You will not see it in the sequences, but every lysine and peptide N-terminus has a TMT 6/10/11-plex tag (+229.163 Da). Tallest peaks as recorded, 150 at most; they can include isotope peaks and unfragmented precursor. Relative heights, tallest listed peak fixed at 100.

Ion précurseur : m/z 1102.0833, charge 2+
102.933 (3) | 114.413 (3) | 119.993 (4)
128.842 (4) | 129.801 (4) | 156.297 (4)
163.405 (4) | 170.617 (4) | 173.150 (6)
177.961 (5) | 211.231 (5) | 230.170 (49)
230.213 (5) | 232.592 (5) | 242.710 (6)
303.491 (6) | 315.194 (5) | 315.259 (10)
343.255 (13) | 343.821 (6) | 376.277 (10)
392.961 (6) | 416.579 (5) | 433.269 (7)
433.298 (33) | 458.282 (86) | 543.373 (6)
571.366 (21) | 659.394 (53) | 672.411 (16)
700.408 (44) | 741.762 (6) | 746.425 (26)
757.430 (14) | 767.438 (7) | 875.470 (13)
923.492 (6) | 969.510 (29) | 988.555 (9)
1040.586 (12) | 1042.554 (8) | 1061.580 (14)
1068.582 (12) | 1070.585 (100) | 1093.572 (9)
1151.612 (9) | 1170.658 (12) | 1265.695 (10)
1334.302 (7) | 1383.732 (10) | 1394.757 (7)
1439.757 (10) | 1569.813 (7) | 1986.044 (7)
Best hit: LDIEGPDVM[+15.9949]IESPEGK (almost certain)
Modifications: oxidation on M9
Precursor mass error: +1.1 ppm
Explained intensity: 63%
Bond coverage: 13 of 15
Protein: AHNAK nucleoprotein (AHNAK, A0A8C0MJ24)
Location: 3962-3977
Taxon: Canis lupus
Order not fixed by the main ion series: P6-D7, P13-E14
Peaks accounted for:
- y1, 376.277
- y2, 433.298
- y4, 659.394
- y5, 746.425
- y6, 875.470
- y7, 988.555
- b1, 343.255
- b2, 458.282
- b3, 571.366
- b4, 700.408
- b5, 757.430
- b7, 969.510
- b8, 1068.582
- y9-CH4SO, 1170.658
- y12-CH4SO, 1439.757
- b9-CH4SO, 1151.612
- a1, 315.259
- a3, 543.373
- a4, 672.411
- a8, 1040.586
- p-NH3²⁺, 1093.572
- whole tag, 230.170

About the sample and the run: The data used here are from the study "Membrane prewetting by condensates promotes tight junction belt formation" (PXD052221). In terms of species, the sample is from Canis lupus familiaris. Sample details: strain: MDCK-II. The proteins had been digested by trypsin. Data acquired on Orbitrap Fusion Lumos.